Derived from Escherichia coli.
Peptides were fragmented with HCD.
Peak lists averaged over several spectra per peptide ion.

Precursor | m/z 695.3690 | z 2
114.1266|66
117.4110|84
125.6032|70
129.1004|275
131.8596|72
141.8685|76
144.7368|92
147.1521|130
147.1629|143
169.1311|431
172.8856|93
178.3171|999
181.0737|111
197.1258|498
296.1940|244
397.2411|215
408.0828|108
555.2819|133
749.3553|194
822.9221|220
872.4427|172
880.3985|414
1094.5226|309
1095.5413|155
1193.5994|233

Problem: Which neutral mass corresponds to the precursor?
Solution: 1388.723 Da, found by subtracting 1.00728 from the m/z and multiplying the difference by 2.

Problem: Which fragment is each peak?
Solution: 555.2819 is y5; 749.3553 is y7 +GH; 880.3985 is y8 +M; 1094.5226 is y10 +TI; 1193.5994 is y11 +V; 197.1258 is b2 +PV; 296.1940 is b3 +V; 397.2411 is b4 +T; 129.1004 is y1-18; 169.1311 is a2; 1095.5413 is y10 iso1

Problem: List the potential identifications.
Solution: PVVTIMGHVDHGK
P(correct): 99%

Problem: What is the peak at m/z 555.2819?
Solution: m/z 555.2819 represents y5, namely the last 5 residues (VDHGK), charge 1+.

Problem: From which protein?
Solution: Translation initiation factor IF-2 (infB, P0A705), residues 392 to 404.

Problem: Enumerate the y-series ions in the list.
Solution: y5, y7, y8, y10 and y11.